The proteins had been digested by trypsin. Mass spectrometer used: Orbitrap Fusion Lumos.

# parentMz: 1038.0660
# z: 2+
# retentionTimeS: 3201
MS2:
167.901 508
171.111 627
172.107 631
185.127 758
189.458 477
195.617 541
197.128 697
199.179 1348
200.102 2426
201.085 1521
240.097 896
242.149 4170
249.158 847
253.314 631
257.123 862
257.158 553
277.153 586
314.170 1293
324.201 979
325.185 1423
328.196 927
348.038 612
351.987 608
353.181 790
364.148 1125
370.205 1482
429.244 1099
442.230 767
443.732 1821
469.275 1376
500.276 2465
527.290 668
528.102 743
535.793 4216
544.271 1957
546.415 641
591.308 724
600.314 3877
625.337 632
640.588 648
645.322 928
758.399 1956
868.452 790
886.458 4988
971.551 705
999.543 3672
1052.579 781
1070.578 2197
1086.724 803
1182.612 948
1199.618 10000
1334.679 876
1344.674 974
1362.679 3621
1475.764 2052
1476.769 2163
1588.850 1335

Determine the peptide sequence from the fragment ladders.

Neutral precursor mass: 2074.117 Da, from m/z 1038.0660 at charge 2+.

Beginning at a proton (1.007), read the b ions from the N-terminus:
b ion 257.158: +256.151 = a gap, perhaps K + Q
b ion 328.196: +71.038 = A
b ion 429.244: +101.048 = T
b ion 544.271: +115.027 = perhaps D
b ion 645.322: +101.051 = T
b ion 758.399: +113.077 = L/I
b ion 886.458: +128.059 = Q
b ion 999.543: +113.085 = L/I
b ion 1070.578: +71.035 = A
b ion 1199.618: +129.040 = E
b ion 1362.679: +163.061 = Y
b ion 1475.764: +113.085 = L/I
b ion 1588.850: +113.086 = L/I
Step from the last b ion to MH+ less water: 468.26 = an unread stretch

From these steps alone: {256.151}AT{115.027}TLQLAEYLL{468.26}. L stands for leucine or isoleucine, which have the same mass.

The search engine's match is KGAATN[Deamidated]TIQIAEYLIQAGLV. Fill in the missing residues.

KGA accounts for the 256.151 gap (calc. 256.154).
N[Deamidated] accounts for the 115.027 gap (calc. 115.027).
QAGLV accounts for the 468.26 gap (calc. 468.270).
Total: 2074.131 Da calculated, 2074.117 Da from the precursor.

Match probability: 99%
Assigned peaks:
* 171.111 = GL internal
* 172.107 = QA-CO internal
* 185.127 = IA internal
* 200.102 = QA internal
* 201.085 = AE internal
* 242.149 = IQ internal
* 249.158 = YL-CO internal
* 257.123 = QAG internal
* 257.158 = b3
* 277.153 = YL internal
* 314.170 = IAE internal
* 328.196 = b4
* 364.148 = AEY internal
* 370.205 = IQAG internal
* 429.244 = b5
* 442.230 = QIAE internal
* 500.276 = b10 2+
* 535.793 = b11 2+
* 544.271 = b6
* 591.308 = b12-H2O 2+
* 600.314 = b12 2+
* 645.322 = b7
* 758.399 = b8
* 868.452 = b9-H2O
* 886.458 = b9
* 971.551 = a10
* 999.543 = b10
* 1070.578 = b11
* 1199.618 = b12
* 1334.679 = a13
* 1344.674 = b13-H2O
* 1362.679 = b13
* 1475.764 = b14
* 1476.769 = b14 isotope
* 1588.850 = b15